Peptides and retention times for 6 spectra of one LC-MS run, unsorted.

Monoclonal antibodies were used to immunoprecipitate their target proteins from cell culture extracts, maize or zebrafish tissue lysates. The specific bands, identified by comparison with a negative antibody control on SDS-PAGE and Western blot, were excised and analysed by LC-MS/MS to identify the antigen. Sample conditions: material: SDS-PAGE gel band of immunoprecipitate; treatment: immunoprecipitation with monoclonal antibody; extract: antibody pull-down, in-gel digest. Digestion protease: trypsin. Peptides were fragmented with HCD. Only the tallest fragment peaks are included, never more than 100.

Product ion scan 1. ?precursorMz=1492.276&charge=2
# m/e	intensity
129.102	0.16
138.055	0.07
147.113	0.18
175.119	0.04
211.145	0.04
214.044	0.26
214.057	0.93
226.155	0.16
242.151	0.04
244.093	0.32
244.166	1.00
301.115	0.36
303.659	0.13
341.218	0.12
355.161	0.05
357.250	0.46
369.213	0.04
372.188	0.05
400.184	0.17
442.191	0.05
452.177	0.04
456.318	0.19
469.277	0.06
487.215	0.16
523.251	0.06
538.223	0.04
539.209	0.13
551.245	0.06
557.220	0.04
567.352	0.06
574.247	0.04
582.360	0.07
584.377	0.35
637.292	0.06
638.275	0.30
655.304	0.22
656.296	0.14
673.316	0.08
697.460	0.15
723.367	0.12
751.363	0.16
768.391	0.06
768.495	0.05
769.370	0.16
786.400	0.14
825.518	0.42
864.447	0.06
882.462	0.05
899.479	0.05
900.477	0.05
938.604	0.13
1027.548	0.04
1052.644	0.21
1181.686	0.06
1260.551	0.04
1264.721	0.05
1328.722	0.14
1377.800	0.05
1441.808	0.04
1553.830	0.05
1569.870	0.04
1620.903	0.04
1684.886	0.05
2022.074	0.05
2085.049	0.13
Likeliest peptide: NEGVSSVLLGASNADQLM[+15.9949]ENIGAIQVLPK
Confidence in the match: 99%
Lower-ranked matches: none in contention
Matched peaks: 129.10 y1-H2O, 147.11 y1, 211.15 internal LP, 226.16 y2-H2O, 242.15 internal QL, 244.09 b2, 244.17 y2, 301.12 b3, 341.22 internal IQV, 357.25 y3, 372.19 a4, 400.18 b4, 456.32 y4, 487.22 b5, 557.22 b6-NH3, 567.35 y5-NH3, 574.25 b6, 584.38 y5, 655.30 b7-H2O, 656.30 b7-NH3, 673.32 b7, 697.46 y6, 768.39 b8-H2O, 768.50 y7, 769.37 b8-NH3, 786.40 b8, 825.52 y8, 882.46 b9-NH3, 899.48 b9, 900.48 b9 M+1, 938.60 y9, 1027.55 b11, 1052.64 y10, 1181.69 y11, 1264.72 y12-CH4SO, 1328.72 y12, 1441.81 y13, 1569.87 y14, 1620.90 y15-CH4SO, 1684.89 y15, 2085.05 y20
Recorded at 56.7 min

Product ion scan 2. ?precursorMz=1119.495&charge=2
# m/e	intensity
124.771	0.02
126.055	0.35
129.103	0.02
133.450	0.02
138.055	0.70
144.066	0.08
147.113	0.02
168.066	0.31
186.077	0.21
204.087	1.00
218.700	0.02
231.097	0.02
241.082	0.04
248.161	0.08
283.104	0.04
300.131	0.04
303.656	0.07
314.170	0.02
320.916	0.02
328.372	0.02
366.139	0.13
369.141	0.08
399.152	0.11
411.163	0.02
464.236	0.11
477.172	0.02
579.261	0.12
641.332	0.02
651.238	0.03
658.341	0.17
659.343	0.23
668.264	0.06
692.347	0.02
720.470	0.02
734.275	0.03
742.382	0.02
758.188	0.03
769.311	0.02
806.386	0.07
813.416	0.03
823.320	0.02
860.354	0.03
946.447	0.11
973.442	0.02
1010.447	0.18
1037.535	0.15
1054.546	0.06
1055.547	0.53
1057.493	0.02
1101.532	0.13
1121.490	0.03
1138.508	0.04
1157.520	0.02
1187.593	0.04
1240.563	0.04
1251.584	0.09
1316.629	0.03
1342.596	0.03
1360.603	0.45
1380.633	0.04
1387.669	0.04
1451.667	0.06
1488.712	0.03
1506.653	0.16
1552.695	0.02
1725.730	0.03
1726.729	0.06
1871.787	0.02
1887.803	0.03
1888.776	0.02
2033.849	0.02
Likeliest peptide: EEQGNQTAELQGM[+15.9949]NIDSETK
Confidence in the match: 99%
Lower-ranked matches: none in contention
Matched peaks: 129.10 y1-H2O, 147.11 y1, 231.10 a2, 241.08 b2-H2O, 248.16 y2, 369.14 b3-H2O, 464.24 y4, 579.26 y5, 668.26 b6-H2O, 692.35 y6, 769.31 b7-H2O, 806.39 y7, 946.45 y9-CH4SO, 1010.45 y9, 1121.49 y10-NH3, 1138.51 y10, 1187.59 y11-CH4SO, 1251.58 y11, 1316.63 y12-CH4SO, 1380.63 y12, 1387.67 y13-CH4SO, 1451.67 y13, 1488.71 y14-CH4SO
Recorded at 29.9 min

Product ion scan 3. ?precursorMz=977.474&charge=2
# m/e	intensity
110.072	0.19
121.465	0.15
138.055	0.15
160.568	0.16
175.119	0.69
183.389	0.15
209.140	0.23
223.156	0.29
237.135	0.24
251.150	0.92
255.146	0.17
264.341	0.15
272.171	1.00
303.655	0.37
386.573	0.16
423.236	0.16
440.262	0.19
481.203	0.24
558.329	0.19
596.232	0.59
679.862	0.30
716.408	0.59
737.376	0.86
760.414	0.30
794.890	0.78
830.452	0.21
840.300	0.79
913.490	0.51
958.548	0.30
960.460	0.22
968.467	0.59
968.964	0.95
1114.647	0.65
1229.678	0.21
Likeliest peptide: HLDDDEDRKNPAYIPR
Confidence in the match: 99%
Lower-ranked matches: none in contention
Matched peaks: 110.07 imm. H, 175.12 y1, 223.16 a2, 251.15 b2, 255.15 y2-NH3, 272.17 y2, 481.20 b4, 596.23 b5, 679.86 y11++, 716.41 y6, 737.38 y12++, 794.89 y13++, 830.45 y7, 840.30 b7, 958.55 y8, 968.47 parent-H2O++, 968.96 parent-NH3++, 1114.65 y9, 1229.68 y10
Recorded at 27.7 min

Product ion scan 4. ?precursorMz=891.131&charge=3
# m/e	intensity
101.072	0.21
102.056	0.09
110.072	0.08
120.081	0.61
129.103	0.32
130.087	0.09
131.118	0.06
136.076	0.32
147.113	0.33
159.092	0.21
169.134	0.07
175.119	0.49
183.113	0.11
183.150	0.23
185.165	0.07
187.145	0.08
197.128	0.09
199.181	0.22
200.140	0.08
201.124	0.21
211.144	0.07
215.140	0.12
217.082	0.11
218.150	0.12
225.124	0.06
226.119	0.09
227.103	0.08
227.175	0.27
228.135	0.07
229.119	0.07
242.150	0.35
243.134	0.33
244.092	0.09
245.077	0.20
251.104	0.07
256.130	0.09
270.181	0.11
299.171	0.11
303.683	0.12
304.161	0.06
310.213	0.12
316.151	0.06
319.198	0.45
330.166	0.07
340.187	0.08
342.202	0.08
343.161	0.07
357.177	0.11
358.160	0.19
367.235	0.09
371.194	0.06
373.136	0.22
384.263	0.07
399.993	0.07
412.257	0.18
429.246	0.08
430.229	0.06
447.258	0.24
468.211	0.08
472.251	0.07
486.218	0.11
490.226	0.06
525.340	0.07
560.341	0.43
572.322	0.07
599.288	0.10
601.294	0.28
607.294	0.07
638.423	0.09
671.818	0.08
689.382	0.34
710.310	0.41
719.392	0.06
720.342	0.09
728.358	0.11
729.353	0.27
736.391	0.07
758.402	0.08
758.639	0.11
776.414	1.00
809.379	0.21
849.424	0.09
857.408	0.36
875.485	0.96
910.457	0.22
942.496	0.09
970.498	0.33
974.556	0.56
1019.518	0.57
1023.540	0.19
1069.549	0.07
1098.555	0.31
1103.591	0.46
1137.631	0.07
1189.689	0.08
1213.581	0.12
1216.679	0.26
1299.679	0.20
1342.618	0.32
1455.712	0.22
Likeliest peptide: SRDLEQQLQDELLEVVSELQTAK
Confidence in the match: 99%
Lower-ranked matches: none in contention
Matched peaks: 101.07 imm. Q, 102.06 imm. E, 129.10 y1-H2O, 130.09 y1-NH3, 147.11 y1, 199.18 internal LL-CO, 200.14 y2-H2O, 201.12 y2-NH3, 215.14 internal LE-CO, 217.08 internal SE, 218.15 y2, 225.12 internal LE-H2O, 227.18 internal LL, 229.12 internal DL, 242.15 internal QL, 243.13 internal LE, 244.09 internal QD, 245.08 internal DE, 316.15 internal VSE, 319.20 y3, 330.17 internal SEL, 342.20 internal LEV, 357.18 internal LQD, 358.16 internal DLE, 371.19 internal LEQ, 373.14 internal QDE, 429.25 y4-H2O, 430.23 y4-NH3, 447.26 y4, 472.25 b4, 486.22 internal DLEQ, 560.34 y5, 601.29 b5, 607.29 b10++, 671.82 b11++, 689.38 y6, 728.36 b12++, 729.35 b6, 758.40 y7-H2O, 776.41 y7, 849.42 b14++, 857.41 b7, 875.49 y8, 942.50 a8, 970.50 b8, 974.56 y9, 1098.56 b9, 1103.59 y10, 1213.58 b10, 1216.68 y11, 1342.62 b11, 1455.71 b12
Recorded at 68.2 min

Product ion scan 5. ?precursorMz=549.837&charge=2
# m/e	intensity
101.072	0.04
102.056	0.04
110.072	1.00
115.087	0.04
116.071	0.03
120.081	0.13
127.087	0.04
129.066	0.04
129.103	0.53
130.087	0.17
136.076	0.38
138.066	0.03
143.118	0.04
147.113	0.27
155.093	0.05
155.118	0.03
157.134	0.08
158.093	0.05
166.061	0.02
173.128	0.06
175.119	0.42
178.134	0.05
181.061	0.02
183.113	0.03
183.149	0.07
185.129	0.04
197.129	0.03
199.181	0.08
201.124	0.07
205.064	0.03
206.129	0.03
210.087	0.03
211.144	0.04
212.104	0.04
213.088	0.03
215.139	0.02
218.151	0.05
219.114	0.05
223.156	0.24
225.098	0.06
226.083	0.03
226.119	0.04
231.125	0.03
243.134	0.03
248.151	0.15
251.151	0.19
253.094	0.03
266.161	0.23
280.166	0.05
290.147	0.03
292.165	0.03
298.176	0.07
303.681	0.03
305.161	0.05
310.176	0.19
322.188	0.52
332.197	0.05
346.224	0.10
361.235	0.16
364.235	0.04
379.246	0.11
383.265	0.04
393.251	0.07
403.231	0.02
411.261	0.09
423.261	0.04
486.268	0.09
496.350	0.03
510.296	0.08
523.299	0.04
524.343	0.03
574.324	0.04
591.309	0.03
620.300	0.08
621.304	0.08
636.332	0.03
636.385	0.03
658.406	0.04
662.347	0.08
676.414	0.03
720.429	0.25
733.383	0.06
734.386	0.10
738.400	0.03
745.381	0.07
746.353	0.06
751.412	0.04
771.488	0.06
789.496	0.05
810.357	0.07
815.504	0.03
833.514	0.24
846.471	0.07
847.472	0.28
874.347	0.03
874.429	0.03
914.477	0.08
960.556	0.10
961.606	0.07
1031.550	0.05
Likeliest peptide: HKLPLSLYK
Confidence in the match: 99%
Lower-ranked matches: none in contention
Matched peaks: 110.07 imm. H, 129.10 y1-H2O, 130.09 y1-NH3, 136.08 imm. Y, 147.11 y1, 248.15 b2-H2O, 266.16 b2, 280.17 internal PLS-H2O, 292.17 y2-H2O, 298.18 internal PLS, 303.68 y5-NH3++, 310.18 y2, 361.24 b3-H2O, 379.25 b3, 411.26 internal LPLS, 423.26 y3, 510.30 y4, 574.32 internal PLSLY, 658.41 b6-H2O, 676.41 b6, 720.43 y6, 771.49 b7-H2O, 789.50 b7, 815.50 y7-H2O, 833.51 y7, 961.61 y8
Probable co-eluting peptide: HLLIGVSSDR, 2+, precursor 548.81. Ions: 175.12 y1, 251.15 b2, 290.15 y2, 364.24 b3, 620.30 y6, 733.38 y7, 846.47 y8
Recorded at 34.2 min

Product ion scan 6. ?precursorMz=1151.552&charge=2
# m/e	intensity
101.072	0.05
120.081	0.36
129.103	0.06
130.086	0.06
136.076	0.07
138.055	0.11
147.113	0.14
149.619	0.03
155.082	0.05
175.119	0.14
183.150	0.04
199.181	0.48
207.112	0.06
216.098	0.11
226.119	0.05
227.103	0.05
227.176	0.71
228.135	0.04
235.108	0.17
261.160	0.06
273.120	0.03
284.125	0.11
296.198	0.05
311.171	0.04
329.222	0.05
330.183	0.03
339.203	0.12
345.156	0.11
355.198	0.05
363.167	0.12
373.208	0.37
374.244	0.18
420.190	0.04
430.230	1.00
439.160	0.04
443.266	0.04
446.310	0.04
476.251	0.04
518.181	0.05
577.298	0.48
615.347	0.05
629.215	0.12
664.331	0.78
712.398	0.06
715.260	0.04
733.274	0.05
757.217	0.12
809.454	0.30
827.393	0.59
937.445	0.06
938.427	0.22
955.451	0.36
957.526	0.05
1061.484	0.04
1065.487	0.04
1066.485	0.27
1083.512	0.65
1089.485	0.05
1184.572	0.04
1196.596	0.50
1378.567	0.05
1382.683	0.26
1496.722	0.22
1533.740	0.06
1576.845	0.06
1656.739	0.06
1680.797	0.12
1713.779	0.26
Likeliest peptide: LLFSQGC[+57.0215]NWIQQYSFGPEK
Confidence in the match: 99%
Lower-ranked matches: none in contention
Matched peaks: 101.07 imm. Q, 120.08 imm. F, 129.10 y1-H2O, 130.09 y1-NH3, 136.08 imm. Y, 147.11 y1, 155.08 internal GP, 199.18 a2, 207.11 internal FS-CO, 216.10 internal SQ, 227.10 internal PE, 227.18 b2, 235.11 internal FS, 261.16 internal LF, 273.12 internal SQG, 284.13 internal GPE, 345.16 internal FSQ-H2O, 355.20 y3-H2O, 363.17 internal FSQ, 373.21 y3, 374.24 b3, 420.19 internal QQY, 430.23 y4, 443.27 b4-H2O, 476.25 internal LFSQ, 518.18 internal GC[+57.0215]NW, 577.30 y5, 664.33 y6, 827.39 y7, 937.45 y8-H2O, 938.43 y8-NH3, 955.45 y8, 1066.49 y9-NH3, 1083.51 y9, 1089.49 b9-NH3, 1196.60 y10, 1382.68 y11, 1496.72 y12, 1656.74 y13, 1713.78 y14
Recorded at 56.0 min